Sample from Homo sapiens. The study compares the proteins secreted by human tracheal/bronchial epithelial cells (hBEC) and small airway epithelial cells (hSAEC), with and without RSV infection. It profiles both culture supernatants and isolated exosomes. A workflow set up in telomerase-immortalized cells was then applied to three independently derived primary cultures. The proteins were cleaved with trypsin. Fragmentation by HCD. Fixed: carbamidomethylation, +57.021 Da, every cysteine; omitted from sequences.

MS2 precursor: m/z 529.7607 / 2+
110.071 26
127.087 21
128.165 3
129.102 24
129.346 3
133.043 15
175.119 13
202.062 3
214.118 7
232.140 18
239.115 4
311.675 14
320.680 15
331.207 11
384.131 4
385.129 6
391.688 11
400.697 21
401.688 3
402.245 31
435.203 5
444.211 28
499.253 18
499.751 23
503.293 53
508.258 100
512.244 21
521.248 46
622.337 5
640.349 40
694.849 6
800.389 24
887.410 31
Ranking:
- [+43.0058]-KSCHTAVGR (99%)
Mods: carbamylation on the N-terminus
Elemental formula: C41H71N17O14S
Precursor mass error: -1.8 ppm
Bonds covered: 8 of 8
Protein match: Serotransferrin (TF, P02787)
Location: 467-475
Residues the ladder does not order: none
Peak annotations: y5 = 503.293, p-NH3++ = 521.248, y6 = 640.349, y4 = 402.245, y8 = 887.410, y8++ = 444.211, immonium H = 110.071, y7 = 800.389, y7++ = 400.697, y2 = 232.140, immonium C(cam) = 133.043, y6++ = 320.680, y6-H2O++ = 311.675, y1 = 175.119, y3 = 331.207, y7-H2O++ = 391.688, internal SCH = 385.129, y8-H2O++ = 435.203, y6-H2O = 622.337, internal HT = 239.115